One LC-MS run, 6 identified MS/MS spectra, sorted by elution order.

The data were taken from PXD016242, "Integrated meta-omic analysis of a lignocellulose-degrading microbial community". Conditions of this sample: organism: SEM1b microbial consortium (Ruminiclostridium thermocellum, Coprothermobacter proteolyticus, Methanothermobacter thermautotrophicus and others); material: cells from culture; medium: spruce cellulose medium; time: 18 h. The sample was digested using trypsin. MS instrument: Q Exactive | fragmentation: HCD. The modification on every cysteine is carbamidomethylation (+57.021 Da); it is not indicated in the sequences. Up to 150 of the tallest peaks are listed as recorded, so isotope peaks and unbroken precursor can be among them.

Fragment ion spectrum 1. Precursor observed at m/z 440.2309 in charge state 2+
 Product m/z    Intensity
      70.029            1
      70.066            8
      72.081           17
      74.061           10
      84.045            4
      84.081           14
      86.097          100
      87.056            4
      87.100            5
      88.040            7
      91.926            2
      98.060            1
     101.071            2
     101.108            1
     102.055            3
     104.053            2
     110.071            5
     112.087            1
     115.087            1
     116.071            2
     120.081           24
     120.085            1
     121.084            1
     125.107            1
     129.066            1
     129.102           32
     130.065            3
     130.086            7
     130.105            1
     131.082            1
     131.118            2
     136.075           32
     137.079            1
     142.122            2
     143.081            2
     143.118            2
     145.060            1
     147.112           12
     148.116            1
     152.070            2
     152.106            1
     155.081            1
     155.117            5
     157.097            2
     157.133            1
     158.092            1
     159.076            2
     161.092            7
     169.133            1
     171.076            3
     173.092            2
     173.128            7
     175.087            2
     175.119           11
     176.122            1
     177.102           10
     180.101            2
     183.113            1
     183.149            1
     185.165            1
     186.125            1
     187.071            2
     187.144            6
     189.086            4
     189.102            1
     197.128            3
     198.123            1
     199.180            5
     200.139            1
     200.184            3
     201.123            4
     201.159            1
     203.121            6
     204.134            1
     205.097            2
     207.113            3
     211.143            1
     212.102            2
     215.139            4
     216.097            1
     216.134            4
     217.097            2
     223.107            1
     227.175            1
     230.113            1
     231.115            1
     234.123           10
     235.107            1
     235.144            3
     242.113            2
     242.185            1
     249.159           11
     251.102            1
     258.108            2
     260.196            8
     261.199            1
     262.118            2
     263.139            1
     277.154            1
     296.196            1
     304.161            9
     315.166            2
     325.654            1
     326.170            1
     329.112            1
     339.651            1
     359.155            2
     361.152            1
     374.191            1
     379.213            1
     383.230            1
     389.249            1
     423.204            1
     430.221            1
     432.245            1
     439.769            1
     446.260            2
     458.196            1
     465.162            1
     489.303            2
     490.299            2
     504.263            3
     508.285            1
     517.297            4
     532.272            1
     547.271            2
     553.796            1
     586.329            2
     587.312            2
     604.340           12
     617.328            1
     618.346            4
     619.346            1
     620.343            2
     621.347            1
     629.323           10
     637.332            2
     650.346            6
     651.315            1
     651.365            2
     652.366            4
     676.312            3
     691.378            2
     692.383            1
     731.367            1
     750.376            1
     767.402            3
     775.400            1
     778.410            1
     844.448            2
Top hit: TSAMGTALK
Probability correct: 90%
Lower-ranked matches: nothing close
Bonds covered: 6 of 8
Source protein: Fe-S oxidoreductase (COPRO5265_1239, B5Y9U8)
Organism: Coprothermobacter proteolyticus
Neutral mass: 878.447 Da
Order taken from the database: G5-A7
Peak identities: 74.061 a1, 84.081 imm K-NH3, 86.097 imm L/I, 87.100 imm L/I isotope, 101.108 imm K, 104.053 imm M, 129.102 y1-H2O, 130.086 y1-NH3, 130.105 y1-H2O isotope, 147.112 y1, 148.116 y1 isotope, 161.092 a2, 171.076 b2-H2O, 189.086 b2, 212.102 int(GTA-H2O), 230.113 int(GTA), 242.113 b3-H2O, 242.185 y2-H2O, 260.196 y2, 261.199 y2 isotope, 361.152 int(AMGT), 489.303 y5, 620.343 y6, 621.347 y6 isotope, 691.378 y7, 692.383 y7 isotope, 778.410 y8

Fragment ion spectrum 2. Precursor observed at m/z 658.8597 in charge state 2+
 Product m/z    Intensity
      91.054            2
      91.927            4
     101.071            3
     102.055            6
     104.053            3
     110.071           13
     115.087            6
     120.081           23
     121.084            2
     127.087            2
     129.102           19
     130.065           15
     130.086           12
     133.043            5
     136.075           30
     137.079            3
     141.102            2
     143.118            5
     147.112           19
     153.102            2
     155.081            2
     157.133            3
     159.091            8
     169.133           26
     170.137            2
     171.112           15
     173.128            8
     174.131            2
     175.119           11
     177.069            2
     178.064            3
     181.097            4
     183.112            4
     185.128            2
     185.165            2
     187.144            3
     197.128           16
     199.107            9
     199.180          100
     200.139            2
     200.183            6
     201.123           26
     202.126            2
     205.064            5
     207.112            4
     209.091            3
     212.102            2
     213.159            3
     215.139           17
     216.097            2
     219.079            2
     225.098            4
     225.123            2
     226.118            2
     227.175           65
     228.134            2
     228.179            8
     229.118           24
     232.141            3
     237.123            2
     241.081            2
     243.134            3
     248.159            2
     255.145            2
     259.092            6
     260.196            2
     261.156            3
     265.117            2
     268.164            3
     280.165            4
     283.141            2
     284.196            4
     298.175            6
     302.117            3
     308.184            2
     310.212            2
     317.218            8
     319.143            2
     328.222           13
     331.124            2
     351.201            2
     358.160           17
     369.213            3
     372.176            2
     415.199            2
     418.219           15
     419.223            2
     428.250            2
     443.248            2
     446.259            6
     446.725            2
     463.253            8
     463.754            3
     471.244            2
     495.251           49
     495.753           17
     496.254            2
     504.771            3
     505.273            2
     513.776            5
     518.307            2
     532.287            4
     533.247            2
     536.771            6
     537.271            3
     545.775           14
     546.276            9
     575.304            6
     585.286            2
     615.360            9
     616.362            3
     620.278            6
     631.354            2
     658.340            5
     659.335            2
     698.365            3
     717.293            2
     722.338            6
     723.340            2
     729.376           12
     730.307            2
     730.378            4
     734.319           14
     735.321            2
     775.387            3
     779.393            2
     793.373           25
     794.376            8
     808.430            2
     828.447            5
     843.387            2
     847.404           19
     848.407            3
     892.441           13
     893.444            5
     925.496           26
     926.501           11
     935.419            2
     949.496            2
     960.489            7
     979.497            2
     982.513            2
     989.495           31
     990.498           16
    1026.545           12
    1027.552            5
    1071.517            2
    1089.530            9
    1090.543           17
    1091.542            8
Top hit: LITPVAM[Oxidation]EEGLK
Probability correct: 99%
Lower-ranked matches: nothing close
Bonds covered: 10 of 11
Source protein: Elongation factor Tu (tuf, A3DJ00)
Organism: Acetivibrio thermocellus
Neutral mass: 1315.705 Da
Order taken from the database: none
Peak identities: 102.055 imm E, 104.053 imm M, 129.102 y1-H2O, 130.086 y1-NH3, 143.118 int(VA-CO), 147.112 y1, 169.133 int(PV-CO), 170.137 int(PV-CO) isotope, 171.112 int(VA), 181.097 int(TP-H2O), 187.144 int(IT-CO), 197.128 int(PV), 199.107 int(TP), 199.180 a2, 200.183 a2 isotope, 215.139 int(IT), 219.079 int(AM[Oxidation]), 227.175 b2, 228.179 b2 isotope, 241.081 int(EE-H2O), 259.092 int(EE), 260.196 y2, 268.164 int(PVA), 280.165 int(TPV-H2O), 298.175 int(TPV), 310.212 b3-H2O, 317.218 y3, 328.222 b3, 369.213 int(TPVA), 415.199 int(PVAM[Oxidation]), 428.250 y4-H2O, 446.259 y4, 446.725 y8++, 463.253 y9-CH4SO++, 463.754 y9-CH4SO++ isotope, 495.251 y9++, 495.753 y9++ isotope, 496.254 y9++ 2nd isotope, 513.776 y10-CH4SO++, 536.771 y10-H2O++, 537.271 y10-H2O++ isotope, 545.775 y10++, 546.276 y10++ isotope, 575.304 y5, 658.340 y6-CH4SO, 722.338 y6, 723.340 y6 isotope, 729.376 y7-CH4SO, 730.378 y7-CH4SO isotope, 793.373 y7, 794.376 y7 isotope, 828.447 y8-CH4SO, 892.441 y8, 893.444 y8 isotope, 925.496 y9-CH4SO, 926.501 y9-CH4SO isotope, 989.495 y9, 990.498 y9 isotope, 1026.545 y10-CH4SO, 1027.552 y10-CH4SO isotope, 1090.543 y10, 1091.542 y10 isotope

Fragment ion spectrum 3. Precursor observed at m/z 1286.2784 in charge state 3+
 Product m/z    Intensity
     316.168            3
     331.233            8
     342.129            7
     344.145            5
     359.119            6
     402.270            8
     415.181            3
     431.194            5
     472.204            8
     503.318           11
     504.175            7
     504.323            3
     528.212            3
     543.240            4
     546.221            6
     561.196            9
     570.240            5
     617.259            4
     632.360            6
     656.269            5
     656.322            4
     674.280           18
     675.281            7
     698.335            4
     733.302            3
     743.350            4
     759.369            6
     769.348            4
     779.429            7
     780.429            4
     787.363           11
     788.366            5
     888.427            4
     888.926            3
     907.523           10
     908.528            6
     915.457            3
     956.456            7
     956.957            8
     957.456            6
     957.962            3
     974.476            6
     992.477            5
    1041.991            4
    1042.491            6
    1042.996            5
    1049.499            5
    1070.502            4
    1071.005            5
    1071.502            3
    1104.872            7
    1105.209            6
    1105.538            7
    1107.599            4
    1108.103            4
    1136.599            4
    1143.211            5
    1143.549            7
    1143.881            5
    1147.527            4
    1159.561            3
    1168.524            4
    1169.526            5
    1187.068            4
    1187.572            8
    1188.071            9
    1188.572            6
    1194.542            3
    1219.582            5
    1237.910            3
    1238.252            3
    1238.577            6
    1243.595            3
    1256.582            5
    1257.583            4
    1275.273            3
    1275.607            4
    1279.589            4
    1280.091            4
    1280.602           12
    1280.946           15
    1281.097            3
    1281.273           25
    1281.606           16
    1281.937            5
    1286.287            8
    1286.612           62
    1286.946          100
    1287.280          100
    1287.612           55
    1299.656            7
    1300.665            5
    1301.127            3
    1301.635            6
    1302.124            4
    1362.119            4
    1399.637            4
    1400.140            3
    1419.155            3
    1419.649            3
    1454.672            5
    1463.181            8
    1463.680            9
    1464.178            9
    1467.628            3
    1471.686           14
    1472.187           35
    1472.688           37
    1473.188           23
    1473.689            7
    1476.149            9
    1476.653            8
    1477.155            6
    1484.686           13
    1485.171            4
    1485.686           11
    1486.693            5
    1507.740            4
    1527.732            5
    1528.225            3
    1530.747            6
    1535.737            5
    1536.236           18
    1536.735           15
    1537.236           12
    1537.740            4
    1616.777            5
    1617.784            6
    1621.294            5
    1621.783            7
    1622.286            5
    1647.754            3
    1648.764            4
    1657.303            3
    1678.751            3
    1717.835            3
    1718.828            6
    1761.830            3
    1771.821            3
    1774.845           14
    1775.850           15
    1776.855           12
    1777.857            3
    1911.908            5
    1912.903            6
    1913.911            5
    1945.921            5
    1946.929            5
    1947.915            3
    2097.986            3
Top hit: MAIDDAGIKPEDIDYINAHGTSTEYNDKFETAAIK
Probability correct: 99%
Lower-ranked matches: nothing close
Bonds covered: 22 of 34
Source protein: 3-oxoacyl-[acyl-carrier-protein] synthase 2 (Cthe_0932, A3DDY7)
Organism: Acetivibrio thermocellus
Neutral mass: 3855.813 Da
Order taken from the database: M1-I3, P10-D12, I13-D14, I16-A18, S22-E24, N26-D27, A33-K35
Peak identities: 316.168 b3, 331.233 y3, 342.129 int(PED), 344.145 int(IDD), 359.119 int(DDAG), 402.270 y4, 415.181 int(AIDD), 431.194 b4, 503.318 y5, 504.323 y5 isotope, 528.212 b5-H2O, 546.221 b5, 570.240 int(PEDID), 617.259 b6, 632.360 y6, 656.269 b7-H2O, 674.280 b7, 675.281 b7 isotope, 733.302 int(PEDIDY), 759.369 a8, 769.348 b8-H2O, 779.429 y7, 780.429 y7 isotope, 787.363 b8, 788.366 b8 isotope, 907.523 y8, 908.528 y8 isotope, 915.457 b9, 956.456 y17++, 956.957 y17++ isotope, 957.456 y17++ 2nd isotope, 957.962 y17++ 3rd isotope, 1041.991 b19++, 1042.491 b19++ isotope, 1042.996 b19++ 2nd isotope, 1070.502 b20++, 1071.005 b20++ isotope, 1071.502 b20++ 2nd isotope, 1136.599 y10, 1187.068 y21++, 1187.572 y21++ isotope, 1188.071 y21++ 2nd isotope, 1188.572 y21++ 3rd isotope, 1256.582 b12, 1257.583 b12 isotope, 1279.589 b24++, 1280.091 b24++ isotope, 1280.602 precursor-NH3+++, 1280.946 precursor-NH3+++ isotope, 1281.273 precursor-NH3+++ 2nd isotope, 1281.606 precursor-NH3+++ 3rd isotope, 1299.656 y11, 1300.665 y11 isotope, 1301.127 y23++, 1301.635 y23++ isotope, 1463.181 y26-NH3++, 1463.680 y26-NH3++ isotope, 1464.178 y26-NH3++ 2nd isotope, 1471.686 y26++, 1472.187 y26++ isotope, 1472.688 y26++ 2nd isotope, 1473.188 y26++ 3rd isotope, 1484.686 b14, 1485.686 b14 isotope, 1486.693 b14 2nd isotope, 1535.737 y27++, 1616.777 y14, 1617.784 y14 isotope, 1647.754 b15, 1648.764 b15 isotope, 1717.835 y15, 1718.828 y15 isotope, 1774.845 y16, 1775.850 y16 isotope, 1776.855 y16 2nd isotope, 1777.857 y16 3rd isotope, 1911.908 y17, 1912.903 y17 isotope, 1913.911 y17 2nd isotope, 1945.921 b18, 1946.929 b18 isotope

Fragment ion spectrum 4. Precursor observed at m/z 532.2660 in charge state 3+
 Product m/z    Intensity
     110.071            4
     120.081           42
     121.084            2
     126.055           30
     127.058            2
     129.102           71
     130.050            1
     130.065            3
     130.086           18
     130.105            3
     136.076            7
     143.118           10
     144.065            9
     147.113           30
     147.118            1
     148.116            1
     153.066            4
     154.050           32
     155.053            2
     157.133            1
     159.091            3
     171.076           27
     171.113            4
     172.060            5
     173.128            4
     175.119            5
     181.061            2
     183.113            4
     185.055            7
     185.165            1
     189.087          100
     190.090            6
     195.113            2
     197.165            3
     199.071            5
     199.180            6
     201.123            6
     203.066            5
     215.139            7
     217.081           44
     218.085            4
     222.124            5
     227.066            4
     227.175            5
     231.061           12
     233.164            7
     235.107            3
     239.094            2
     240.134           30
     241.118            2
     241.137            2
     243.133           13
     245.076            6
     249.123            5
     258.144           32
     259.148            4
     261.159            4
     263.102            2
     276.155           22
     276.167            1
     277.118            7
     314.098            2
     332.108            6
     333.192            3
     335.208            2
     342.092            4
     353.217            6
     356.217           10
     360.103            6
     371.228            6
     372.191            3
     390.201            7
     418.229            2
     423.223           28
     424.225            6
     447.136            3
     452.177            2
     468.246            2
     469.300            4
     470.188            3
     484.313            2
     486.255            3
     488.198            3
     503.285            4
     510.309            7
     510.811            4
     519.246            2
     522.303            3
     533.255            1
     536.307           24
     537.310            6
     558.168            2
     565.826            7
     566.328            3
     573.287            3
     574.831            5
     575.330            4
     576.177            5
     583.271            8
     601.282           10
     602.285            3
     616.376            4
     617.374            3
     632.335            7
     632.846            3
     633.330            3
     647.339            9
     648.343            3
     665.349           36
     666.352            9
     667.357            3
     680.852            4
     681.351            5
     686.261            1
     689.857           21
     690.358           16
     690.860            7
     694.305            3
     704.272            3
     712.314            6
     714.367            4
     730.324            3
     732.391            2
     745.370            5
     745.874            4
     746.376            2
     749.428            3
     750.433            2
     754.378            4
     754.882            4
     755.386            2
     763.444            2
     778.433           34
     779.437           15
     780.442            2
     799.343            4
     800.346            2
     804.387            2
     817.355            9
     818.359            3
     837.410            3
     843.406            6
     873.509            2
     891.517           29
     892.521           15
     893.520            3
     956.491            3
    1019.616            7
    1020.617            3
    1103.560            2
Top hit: SEDDEKLIELFEK
Probability correct: 99%
Lower-ranked matches: nothing close
Bonds covered: 12 of 12
Source protein: Small GTP-binding protein (Cthe_0042, A3DBF4)
Organism: Acetivibrio thermocellus
Neutral mass: 1593.776 Da
Order taken from the database: none
Peak identities: 120.081 imm F, 121.084 imm F isotope, 129.102 y1-H2O, 130.086 y1-NH3, 147.113 y1, 148.116 y1 isotope, 189.087 a2, 190.090 a2 isotope, 199.071 b2-H2O, 199.180 int(LI-CO), 203.066 int(DD-CO), 215.139 int(IE-CO), 217.081 b2, 218.085 b2 isotope, 227.066 int(ED-H2O), 227.175 int(LI), 231.061 int(DD), 233.164 int(LF-CO), 243.133 int(IE), 245.076 int(ED), 249.123 int(FE-CO), 258.144 y2-H2O, 259.148 y2-H2O isotope, 261.159 int(LF), 276.155 y2, 277.118 int(FE), 314.098 b3-H2O, 332.108 b3, 342.092 int(EDD-H2O), 353.217 int(EKL-H2O), 356.217 int(LIE), 360.103 int(EDD), 371.228 int(EKL), 372.191 int(ELF-H2O), 390.201 int(ELF), 423.223 y3, 424.225 y3 isotope, 447.136 b4, 469.300 int(LIEL), 484.313 int(EKLI), 486.255 int(DEKL), 488.198 int(DDEK), 503.285 int(IELF), 510.309 y8++, 510.811 y8++ isotope, 519.246 int(ELFE), 536.307 y4, 537.310 y4 isotope, 558.168 b5-H2O, 565.826 y9-H2O++, 566.328 y9-H2O++ isotope, 574.831 y9++, 575.330 y9++ isotope, 576.177 b5, 647.339 y5-H2O, 648.343 y5-H2O isotope, 665.349 y5, 666.352 y5 isotope, 667.357 y5 2nd isotope, 680.852 y11-H2O++, 681.351 y11-NH3++, 686.261 b6-H2O, 689.857 y11++, 690.358 y11++ isotope, 690.860 y11++ 2nd isotope, 704.272 b6, 745.370 y12-H2O++, 745.874 y12-H2O++ isotope, 746.376 y12-H2O++ 2nd isotope, 754.378 y12++, 754.882 y12++ isotope, 755.386 y12++ 2nd isotope, 778.433 y6, 779.437 y6 isotope, 780.442 y6 2nd isotope, 799.343 b7-H2O, 800.346 b7-H2O isotope, 817.355 b7, 818.359 b7 isotope, 873.509 y7-H2O, 891.517 y7, 892.521 y7 isotope, 893.520 y7 2nd isotope, 1019.616 y8, 1020.617 y8 isotope

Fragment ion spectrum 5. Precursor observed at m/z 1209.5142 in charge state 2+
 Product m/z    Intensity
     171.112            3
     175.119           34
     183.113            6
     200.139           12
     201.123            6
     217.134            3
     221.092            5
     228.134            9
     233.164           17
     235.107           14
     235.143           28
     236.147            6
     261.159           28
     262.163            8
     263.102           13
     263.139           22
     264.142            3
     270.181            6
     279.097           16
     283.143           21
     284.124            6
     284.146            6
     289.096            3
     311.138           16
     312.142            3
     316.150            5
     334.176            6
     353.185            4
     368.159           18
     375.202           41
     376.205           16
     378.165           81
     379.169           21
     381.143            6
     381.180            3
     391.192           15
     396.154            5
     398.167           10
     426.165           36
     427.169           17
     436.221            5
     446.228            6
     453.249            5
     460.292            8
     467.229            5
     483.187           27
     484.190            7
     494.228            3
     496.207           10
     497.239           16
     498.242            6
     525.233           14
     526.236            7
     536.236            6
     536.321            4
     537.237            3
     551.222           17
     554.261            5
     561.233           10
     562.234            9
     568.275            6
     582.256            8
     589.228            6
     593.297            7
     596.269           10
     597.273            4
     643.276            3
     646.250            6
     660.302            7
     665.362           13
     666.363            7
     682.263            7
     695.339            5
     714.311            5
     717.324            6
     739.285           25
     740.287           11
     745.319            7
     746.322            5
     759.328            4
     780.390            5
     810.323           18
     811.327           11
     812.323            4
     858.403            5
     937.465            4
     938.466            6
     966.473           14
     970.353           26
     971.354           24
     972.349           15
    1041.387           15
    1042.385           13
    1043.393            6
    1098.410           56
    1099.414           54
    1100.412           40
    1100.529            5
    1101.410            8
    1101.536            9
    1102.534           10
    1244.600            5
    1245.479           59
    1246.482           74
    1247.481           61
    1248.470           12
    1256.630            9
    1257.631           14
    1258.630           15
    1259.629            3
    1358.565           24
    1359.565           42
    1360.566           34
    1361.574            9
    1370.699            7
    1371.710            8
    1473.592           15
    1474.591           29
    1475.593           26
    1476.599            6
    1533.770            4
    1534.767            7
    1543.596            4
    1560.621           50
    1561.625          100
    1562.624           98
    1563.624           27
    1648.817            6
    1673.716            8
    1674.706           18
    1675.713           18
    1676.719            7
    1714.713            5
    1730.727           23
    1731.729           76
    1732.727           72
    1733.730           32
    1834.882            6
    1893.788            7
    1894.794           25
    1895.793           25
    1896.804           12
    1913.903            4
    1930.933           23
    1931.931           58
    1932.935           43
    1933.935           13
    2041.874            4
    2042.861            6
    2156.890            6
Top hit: VYDFYGISDIFGACAGMCSER
Probability correct: 99%
Lower-ranked matches: nothing close
Bonds covered: 18 of 20
Source protein: Phenylacetate--CoA ligase (Cthe_2792, A3DJ62)
Organism: Acetivibrio thermocellus
Neutral mass: 2417.014 Da
Order taken from the database: V1-Y2, S19-E20
Peak identities: 175.119 y1, 235.143 a2, 236.147 a2 isotope, 263.139 b2, 264.142 b2 isotope, 289.096 int(GAC), 316.150 int(ISD), 334.176 int(YGI), 368.159 int(FYG), 378.165 b3, 379.169 b3 isotope, 391.192 y3, 426.165 int(YDF), 427.169 int(YDF) isotope, 483.187 int(DFYG), 484.190 int(DFYG) isotope, 497.239 a4, 498.242 a4 isotope, 525.233 b4, 526.236 b4 isotope, 551.222 y4, 589.228 int(YDFY), 682.263 y5, 717.324 a6, 739.285 y6, 740.287 y6 isotope, 745.319 b6, 746.322 b6 isotope, 810.323 y7, 811.327 y7 isotope, 858.403 b7, 970.353 y8, 971.354 y8 isotope, 972.349 y8 2nd isotope, 1041.387 y9, 1042.385 y9 isotope, 1043.393 y9 2nd isotope, 1098.410 y10, 1099.414 y10 isotope, 1100.412 y10 2nd isotope, 1101.410 y10 3rd isotope, 1245.479 y11, 1246.482 y11 isotope, 1247.481 y11 2nd isotope, 1358.565 y12, 1473.592 y13, 1543.596 y14-NH3, 1560.621 y14, 1673.716 y15, 1730.727 y16, 1893.788 y17

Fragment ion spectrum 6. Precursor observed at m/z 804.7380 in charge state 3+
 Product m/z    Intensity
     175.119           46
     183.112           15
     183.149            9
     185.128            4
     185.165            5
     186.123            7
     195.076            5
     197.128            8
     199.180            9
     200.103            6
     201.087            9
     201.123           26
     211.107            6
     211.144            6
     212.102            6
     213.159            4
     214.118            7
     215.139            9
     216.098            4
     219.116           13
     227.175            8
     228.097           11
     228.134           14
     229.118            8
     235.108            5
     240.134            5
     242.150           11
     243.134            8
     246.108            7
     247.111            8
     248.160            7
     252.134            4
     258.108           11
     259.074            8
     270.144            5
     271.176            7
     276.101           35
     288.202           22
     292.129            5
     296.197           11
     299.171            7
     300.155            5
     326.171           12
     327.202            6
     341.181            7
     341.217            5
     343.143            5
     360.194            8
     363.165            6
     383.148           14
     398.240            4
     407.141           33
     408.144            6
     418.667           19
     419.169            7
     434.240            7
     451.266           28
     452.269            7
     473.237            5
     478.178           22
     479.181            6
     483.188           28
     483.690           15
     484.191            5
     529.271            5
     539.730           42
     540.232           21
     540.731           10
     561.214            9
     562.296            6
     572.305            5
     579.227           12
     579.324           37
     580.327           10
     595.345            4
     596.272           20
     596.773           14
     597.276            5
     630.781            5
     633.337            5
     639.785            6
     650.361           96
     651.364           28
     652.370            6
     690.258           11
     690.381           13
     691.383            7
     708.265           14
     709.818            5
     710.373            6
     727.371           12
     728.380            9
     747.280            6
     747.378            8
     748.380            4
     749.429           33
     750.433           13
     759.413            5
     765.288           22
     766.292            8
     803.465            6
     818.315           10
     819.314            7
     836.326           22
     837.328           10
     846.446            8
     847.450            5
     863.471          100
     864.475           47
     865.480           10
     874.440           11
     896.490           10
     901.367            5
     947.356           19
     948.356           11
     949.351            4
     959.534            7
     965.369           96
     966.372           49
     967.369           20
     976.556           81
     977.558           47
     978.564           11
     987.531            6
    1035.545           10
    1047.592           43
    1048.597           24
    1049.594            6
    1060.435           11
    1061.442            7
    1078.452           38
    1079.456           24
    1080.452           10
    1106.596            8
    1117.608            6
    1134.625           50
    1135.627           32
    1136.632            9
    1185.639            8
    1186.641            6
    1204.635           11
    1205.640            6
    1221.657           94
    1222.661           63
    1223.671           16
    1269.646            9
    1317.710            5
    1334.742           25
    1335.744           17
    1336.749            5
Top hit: M[Oxidation]QMATEGAELLSSALNVAQYLR
Probability correct: 99%
Lower-ranked matches: nothing close
Bonds covered: 20 of 21
Source protein: Arginine decarboxylase (COPRO5265_0657, B5Y8A8)
Organism: Coprothermobacter proteolyticus
Neutral mass: 2411.192 Da
Order taken from the database: M1-Q2
Peak identities: 175.119 y1, 183.112 int(LS-H2O), 185.128 int(AL), 186.123 int(NV-CO), 199.180 int(LL-CO), 200.103 int(AQ), 201.087 int(AE), 201.123 int(LS), 212.102 b2-CH4SO, 214.118 int(NV), 215.139 int(EL-CO), 227.175 int(LL), 228.097 int(SSA-H2O), 228.134 int(LN), 243.134 int(EL), 246.108 int(SSA), 258.108 int(EGA), 259.074 b2-NH3, 271.176 y2-NH3, 276.101 b2, 288.202 y2, 292.129 int(QY), 299.171 int(ALN), 327.202 int(LNV), 343.143 b3-CH4SO, 363.165 int(AQY), 398.240 int(ALNV), 407.141 b3, 408.144 b3 isotope, 434.240 y3-NH3, 451.266 y3, 452.269 y3 isotope, 478.178 b4, 479.181 b4 isotope, 561.214 b5-H2O, 562.296 y4-NH3, 579.227 b5, 579.324 y4, 580.327 y4 isotope, 633.337 y5-NH3, 650.361 y5, 651.364 y5 isotope, 652.370 y5 2nd isotope, 690.258 b6-H2O, 708.265 b6, 747.280 b7-H2O, 749.429 y6, 750.433 y6 isotope, 765.288 b7, 766.292 b7 isotope, 818.315 b8-H2O, 819.314 b8-H2O isotope, 836.326 b8, 837.328 b8 isotope, 846.446 y7-NH3, 847.450 y7-NH3 isotope, 863.471 y7, 864.475 y7 isotope, 865.480 y7 2nd isotope, 901.367 b9-CH4SO, 947.356 b9-H2O, 948.356 b9-H2O isotope, 949.351 b9-H2O 2nd isotope, 959.534 y8-NH3, 965.369 b9, 966.372 b9 isotope, 967.369 b9 2nd isotope, 976.556 y8, 977.558 y8 isotope, 978.564 y8 2nd isotope, 1047.592 y9, 1048.597 y9 isotope, 1049.594 y9 2nd isotope, 1060.435 b10-H2O, 1061.442 b10-H2O isotope, 1078.452 b10, 1079.456 b10 isotope, 1080.452 b10 2nd isotope, 1117.608 y10-NH3, 1134.625 y10, 1135.627 y10 isotope, 1136.632 y10 2nd isotope, 1204.635 y11-NH3, 1205.640 y11-NH3 isotope, 1221.657 y11, 1222.661 y11 isotope, 1223.671 y11 2nd isotope, 1317.710 y12-NH3, 1334.742 y12, 1335.744 y12 isotope, 1336.749 y12 2nd isotope